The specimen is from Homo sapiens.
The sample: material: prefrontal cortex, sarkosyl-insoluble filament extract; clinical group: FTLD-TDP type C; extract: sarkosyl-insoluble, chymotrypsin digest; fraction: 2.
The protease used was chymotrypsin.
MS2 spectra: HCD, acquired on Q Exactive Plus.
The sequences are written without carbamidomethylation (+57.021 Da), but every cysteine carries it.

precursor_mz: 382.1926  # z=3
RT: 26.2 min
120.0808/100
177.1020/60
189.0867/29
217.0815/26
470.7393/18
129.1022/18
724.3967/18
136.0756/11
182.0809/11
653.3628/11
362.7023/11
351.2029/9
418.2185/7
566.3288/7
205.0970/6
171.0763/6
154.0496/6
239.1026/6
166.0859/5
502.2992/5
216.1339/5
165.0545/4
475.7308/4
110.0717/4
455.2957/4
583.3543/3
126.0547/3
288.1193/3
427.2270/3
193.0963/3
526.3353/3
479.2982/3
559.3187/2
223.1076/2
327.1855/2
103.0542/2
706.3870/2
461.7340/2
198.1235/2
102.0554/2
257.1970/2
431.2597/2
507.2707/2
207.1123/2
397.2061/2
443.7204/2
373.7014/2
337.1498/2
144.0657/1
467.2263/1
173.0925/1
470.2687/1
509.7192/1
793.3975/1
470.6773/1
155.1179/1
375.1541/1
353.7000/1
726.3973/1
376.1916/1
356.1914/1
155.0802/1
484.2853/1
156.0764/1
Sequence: GFSEASSKKGF
Estimated probability: 99%
Elemental formula: C51H77N13O17; Calculated mass: 1143.5560 Da; Share of listed intensity explained: 73%; Cleavages seen: 9 of 10; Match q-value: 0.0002; From protein: Epoxide hydrolase 1 (EPHX1, P07099); Position in protein: 189-199; Species: Homo sapiens; Neutral mass: 1143.556 Da
Labelled peaks: immonium E 102.0554 | immonium F 120.0808 | y1 166.0859 | a2 177.1020 | SE-28 internal 189.0867 | SK-18 internal 198.1235 | b2 205.0970 | SK internal 216.1339 | SE internal 217.0815 | y2 223.1076 | KK internal 257.1970 | SEA internal 288.1193 | y6^2 327.1855 | y3 351.2029 | y7-18^2 353.7000 | y7^2 362.7023 | p-18^3 376.1916 | y8-18^2 418.2185 | y8^2 427.2270 | SSKK internal 431.2597 | b9^2 461.7340 | y9^2 470.7393 | y4 479.2982 | y5 566.3288 | y6 653.3628 | y7-18 706.3870 | y7 724.3967